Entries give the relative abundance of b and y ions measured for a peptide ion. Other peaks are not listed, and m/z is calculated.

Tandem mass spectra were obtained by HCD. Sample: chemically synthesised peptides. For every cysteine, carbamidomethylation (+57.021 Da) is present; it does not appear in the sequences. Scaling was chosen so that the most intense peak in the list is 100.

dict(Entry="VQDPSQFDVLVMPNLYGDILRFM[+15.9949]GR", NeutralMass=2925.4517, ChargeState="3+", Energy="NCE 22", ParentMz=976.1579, peakList=[
    (1359.661,5,"b12"),
    (1350.170,28,"y23++"),
    (1292.656,38,"y22++"),
    (1244.130,5,"y21++"),
    (1228.621,8,"b11"),
    (1201.115,12,"b21++"),
    (1200.614,5,"y20++"),
    (1136.584,21,"y19++"),
    (1129.552,8,"b10"),
    (1063.050,26,"y18++"),
    (1016.468,12,"b9"),
    (1005.537,10,"y17++"),
    (956.003,32,"y16++"),
    (917.400,7,"b8"),
    (899.461,29,"y15++"),
    (849.926,37,"y14++"),
    (802.373,16,"b7"),
    (784.406,31,"y13++"),
    (655.305,21,"b6"),
    (622.316,3,"y10++"),
    (540.785,2,"y9++"),
    (527.246,5,"b5"),
    (454.760,4,"y7++"),
    (440.214,3,"b4"),
    (343.161,98,"b3"),
    (228.134,100,"b2")
])

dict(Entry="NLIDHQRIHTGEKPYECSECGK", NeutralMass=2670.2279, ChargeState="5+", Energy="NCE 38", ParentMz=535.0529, peakList=[
    (1129.429,48,"y9"),
    (1032.376,22,"y8"),
    (869.313,37,"y7"),
    (777.680,13,"y19+++"),
    (740.270,56,"y6"),
    (739.337,15,"y18+++"),
    (693.651,14,"y17+++"),
    (650.965,8,"y16+++"),
    (629.266,10,"y10++"),
    (593.304,13,"b5"),
    (580.240,56,"y5"),
    (565.218,24,"y9++"),
    (547.294,8,"b14+++"),
    (493.208,32,"y4"),
    (370.639,4,"y6++"),
    (364.165,100,"y3"),
    (341.218,5,"b3"),
    (297.156,5,"b5++"),
    (228.134,20,"b2"),
    (204.134,60,"y2"),
    (147.113,44,"y1")
])

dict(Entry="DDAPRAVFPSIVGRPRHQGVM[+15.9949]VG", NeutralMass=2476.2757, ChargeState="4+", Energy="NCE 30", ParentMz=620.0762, peakList=[
    (1056.511,3,"b10"),
    (876.970,5,"y16++"),
    (872.426,43,"b8"),
    (803.436,53,"y15++"),
    (801.422,5,"b22+++"),
    (789.923,3,"b15++"),
    (768.399,100,"b21+++"),
    (754.909,28,"y14++"),
    (749.748,11,"y21+++"),
    (741.397,2,"b14++"),
    (726.069,12,"y20+++"),
    (725.358,64,"b7"),
    (719.387,37,"b20+++"),
    (711.393,13,"y13++"),
    (686.364,12,"b19+++"),
    (654.851,14,"y12++"),
    (626.289,12,"b6"),
    (605.317,7,"y11++"),
    (585.301,2,"b11++"),
    (584.982,3,"y16+++"),
    (576.806,5,"y10++"),
    (535.960,26,"y15+++"),
    (526.951,4,"b15+++"),
    (485.243,1,"b9++"),
    (436.717,6,"b8++"),
    (363.182,7,"b7++"),
    (322.143,2,"y3"),
    (313.648,5,"b6++"),
    (302.098,5,"b3"),
    (231.061,20,"b2"),
    (175.108,25,"y2")
])

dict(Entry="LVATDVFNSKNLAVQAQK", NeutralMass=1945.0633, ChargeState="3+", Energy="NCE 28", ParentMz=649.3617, peakList=[
    (1347.738,1,"y12"),
    (1200.670,1,"y11"),
    (1086.627,2,"y10"),
    (999.595,1,"y9"),
    (916.997,9,"y17++"),
    (871.500,4,"y8"),
    (867.463,100,"y16++"),
    (831.944,17,"y15++"),
    (781.420,9,"y14++"),
    (757.457,2,"y7"),
    (723.907,8,"y13++"),
    (674.373,6,"y12++"),
    (644.373,5,"y6"),
    (600.838,2,"y11++"),
    (573.336,4,"y5"),
    (500.271,1,"b5"),
    (474.267,4,"y4"),
    (385.245,1,"b4"),
    (346.208,4,"y3"),
    (284.197,4,"b3"),
    (275.171,2,"y2"),
    (213.160,24,"b2"),
    (147.113,2,"y1")
])

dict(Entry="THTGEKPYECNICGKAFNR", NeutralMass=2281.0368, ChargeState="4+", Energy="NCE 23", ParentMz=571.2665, peakList=[
    (852.414,1,"y7"),
    (824.348,1,"b14++"),
    (814.869,5,"y13++"),
    (795.837,1,"b13++"),
    (766.343,1,"y12++"),
    (727.670,2,"y18+++"),
    (715.822,2,"b12++"),
    (692.384,2,"y6"),
    (684.811,3,"y11++"),
    (681.984,100,"y17+++"),
    (659.280,2,"b11++"),
    (654.321,3,"b6"),
    (648.301,18,"y16+++"),
    (635.362,1,"y5"),
    (629.294,1,"y15+++"),
    (620.290,3,"y10++"),
    (586.280,3,"y14+++"),
    (543.582,10,"y13+++"),
    (522.243,2,"b9++"),
    (507.267,4,"y4"),
    (436.230,1,"y3"),
    (426.711,2,"y7++"),
    (376.190,1,"b7++"),
    (340.162,3,"b3"),
    (239.114,26,"b2")
])

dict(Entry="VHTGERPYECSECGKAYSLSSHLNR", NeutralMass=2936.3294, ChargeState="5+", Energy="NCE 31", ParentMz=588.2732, peakList=[
    (913.485,8,"y8"),
    (867.392,5,"y22+++"),
    (854.907,5,"y15++"),
    (831.835,5,"b14++"),
    (811.391,4,"y14++"),
    (800.351,4,"b21+++"),
    (746.870,9,"y13++"),
    (723.309,10,"b12++"),
    (713.369,26,"y6"),
    (666.855,12,"y12++"),
    (638.344,5,"y11++"),
    (626.337,19,"y5"),
    (623.617,6,"y16+++"),
    (615.272,4,"b10++"),
    (574.296,29,"y10++"),
    (570.274,12,"y15+++"),
    (541.263,2,"y14+++"),
    (539.305,24,"y4"),
    (538.778,15,"y9++"),
    (535.257,6,"b9++"),
    (498.249,21,"y13+++"),
    (457.246,12,"y8++"),
    (444.905,5,"y12+++"),
    (425.898,3,"y11+++"),
    (413.730,4,"y7++"),
    (402.246,39,"y3"),
    (357.188,16,"y6++"),
    (338.182,9,"b3"),
    (313.672,14,"y5++"),
    (289.162,12,"y2"),
    (270.156,28,"y4++"),
    (237.135,100,"b2"),
    (175.119,11,"y1")
])

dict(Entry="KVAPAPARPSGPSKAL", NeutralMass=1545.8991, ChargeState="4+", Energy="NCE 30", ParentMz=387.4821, peakList=[
    (983.563,1,"y10"),
    (912.526,1,"y9"),
    (756.425,2,"y8"),
    (659.372,1,"y7"),
    (576.330,3,"y12++"),
    (572.340,1,"y6"),
    (540.812,95,"y11++"),
    (516.801,3,"b11++"),
    (515.319,2,"y5"),
    (492.285,24,"y10++"),
    (488.290,1,"b10++"),
    (467.298,17,"b5"),
    (456.767,3,"y9++"),
    (418.266,2,"y4"),
    (416.907,1,"y13+++"),
    (396.261,63,"b4"),
    (378.716,1,"y8++"),
    (360.877,75,"y11+++"),
    (331.234,5,"y3"),
    (299.208,100,"b3"),
    (286.674,1,"y6++"),
    (258.163,5,"y5++"),
    (234.152,1,"b5++"),
    (228.171,2,"b2"),
    (203.139,11,"y2"),
    (198.634,1,"b4++"),
    (132.102,8,"y1")
])

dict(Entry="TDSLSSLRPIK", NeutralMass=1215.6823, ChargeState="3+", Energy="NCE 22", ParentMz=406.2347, peakList=[
    (913.583,1,"y8"),
    (860.447,1,"b8"),
    (800.499,10,"y7"),
    (713.467,3,"y6"),
    (626.435,1,"y5"),
    (558.325,39,"y10++"),
    (535.796,1,"b10++"),
    (513.351,1,"y4"),
    (504.230,1,"b5"),
    (500.811,100,"y9++"),
    (479.254,1,"b9++"),
    (457.295,13,"y8++"),
    (430.727,1,"b8++"),
    (417.198,1,"b4"),
    (400.753,23,"y7++"),
    (357.250,3,"y3"),
    (313.721,1,"y5++"),
    (304.114,3,"b3"),
    (260.197,1,"y2"),
    (217.082,27,"b2"),
    (147.113,4,"y1")
])

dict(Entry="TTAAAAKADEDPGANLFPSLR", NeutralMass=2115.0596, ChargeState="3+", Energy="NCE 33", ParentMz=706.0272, peakList=[
    (1501.728,4,"y14"),
    (1384.634,3,"b15"),
    (1270.591,3,"b14"),
    (1071.595,22,"y10"),
    (1045.480,33,"b11"),
    (974.542,15,"y9"),
    (957.489,10,"y19++"),
    (930.453,6,"b10"),
    (921.971,4,"y18++"),
    (917.520,10,"y8"),
    (886.452,5,"y17++"),
    (846.483,41,"y7"),
    (815.415,2,"y15++"),
    (801.410,6,"b9"),
    (749.363,6,"b16++"),
    (732.440,26,"y6"),
    (686.383,5,"b8"),
    (635.799,4,"b14++"),
    (619.356,78,"y5"),
    (615.346,3,"b7"),
    (600.281,6,"b13++"),
    (571.770,2,"b12++"),
    (536.301,19,"y10++"),
    (523.243,2,"b11++"),
    (487.251,5,"b6"),
    (472.288,100,"y4"),
    (416.214,8,"b5"),
    (375.235,4,"y3"),
    (345.177,10,"b4"),
    (310.182,3,"y5++"),
    (288.203,2,"y2"),
    (274.140,8,"b3"),
    (236.648,5,"y4++"),
    (203.103,25,"b2"),
    (175.119,7,"y1")
])

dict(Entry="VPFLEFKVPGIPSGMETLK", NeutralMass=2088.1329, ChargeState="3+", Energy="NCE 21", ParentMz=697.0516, peakList=[
    (1227.714,27,"b11"),
    (1129.592,12,"y11"),
    (1032.539,4,"y10"),
    (995.540,4,"y18++"),
    (960.555,18,"b8"),
    (947.013,24,"y17++"),
    (873.479,9,"y16++"),
    (862.434,73,"y8"),
    (861.487,4,"b7"),
    (816.937,8,"y15++"),
    (765.381,6,"y7"),
    (752.416,10,"y14++"),
    (733.392,4,"b6"),
    (678.349,7,"y6"),
    (662.887,6,"b12++"),
    (614.360,86,"b11++"),
    (586.324,7,"b5"),
    (488.263,4,"y9++"),
    (480.781,3,"b8++"),
    (457.281,4,"b4"),
    (431.721,100,"y8++"),
    (344.197,4,"b3"),
    (197.128,6,"b2")
])

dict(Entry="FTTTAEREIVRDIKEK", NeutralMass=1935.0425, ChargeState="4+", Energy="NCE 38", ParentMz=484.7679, peakList=[
    (844.471,9,"y14++"),
    (830.954,23,"b14++"),
    (793.947,24,"y13++"),
    (743.423,9,"y12++"),
    (707.904,10,"y11++"),
    (652.852,5,"b11++"),
    (632.361,4,"y5"),
    (596.999,30,"y15+++"),
    (563.316,42,"y14+++"),
    (554.305,3,"b14+++"),
    (529.634,8,"y13+++"),
    (517.334,8,"y4"),
    (495.951,4,"y12+++"),
    (429.258,2,"y10+++"),
    (404.250,6,"y3"),
    (276.155,27,"y2"),
    (249.123,21,"b2"),
    (147.113,100,"y1")
])

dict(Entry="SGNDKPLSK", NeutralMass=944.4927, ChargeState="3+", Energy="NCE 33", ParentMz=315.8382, peakList=[
    (687.404,20,"y6"),
    (572.377,14,"y5"),
    (444.282,88,"y4"),
    (429.738,3,"y8++"),
    (347.229,25,"y3"),
    (344.205,4,"y6++"),
    (286.692,3,"y5++"),
    (234.145,100,"y2"),
    (222.644,8,"y4++"),
    (147.113,44,"y1"),
    (145.061,21,"b2")
])

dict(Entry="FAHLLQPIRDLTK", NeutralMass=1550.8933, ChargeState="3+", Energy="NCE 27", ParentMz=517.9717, peakList=[
    (1196.736,2,"y10"),
    (1083.652,5,"y9"),
    (970.568,4,"y8"),
    (920.535,2,"b8"),
    (842.509,27,"y7"),
    (807.451,2,"b7"),
    (710.398,9,"b6"),
    (703.401,32,"b12++"),
    (702.920,16,"y12++"),
    (667.401,92,"y11++"),
    (652.877,12,"b11++"),
    (632.373,3,"y5"),
    (598.872,100,"y10++"),
    (596.335,26,"b10++"),
    (582.340,11,"b5"),
    (542.330,53,"y9++"),
    (485.788,11,"y8++"),
    (421.758,12,"y7++"),
    (361.245,14,"y3"),
    (356.172,50,"b3"),
    (355.703,3,"b6++"),
    (248.160,5,"y2"),
    (219.113,16,"b2"),
    (147.113,24,"y1")
])

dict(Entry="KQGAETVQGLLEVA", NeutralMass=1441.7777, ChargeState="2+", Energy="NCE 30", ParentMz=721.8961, peakList=[
    (1254.669,51,"b12"),
    (1125.626,35,"b11"),
    (1012.542,100,"b10"),
    (899.458,51,"b9"),
    (842.437,30,"b8"),
    (729.414,4,"y7"),
    (714.378,34,"b7"),
    (677.372,4,"b13++"),
    (627.838,35,"b12++"),
    (615.310,11,"b6"),
    (563.317,42,"b11++"),
    (514.262,19,"b5"),
    (506.775,76,"b10++"),
    (450.233,41,"b9++"),
    (431.250,6,"y4"),
    (421.722,7,"b8++"),
    (385.219,8,"b4"),
    (357.693,2,"b7++"),
    (318.166,12,"y3"),
    (314.182,2,"b3"),
    (257.161,3,"b2"),
    (189.123,65,"y2")
])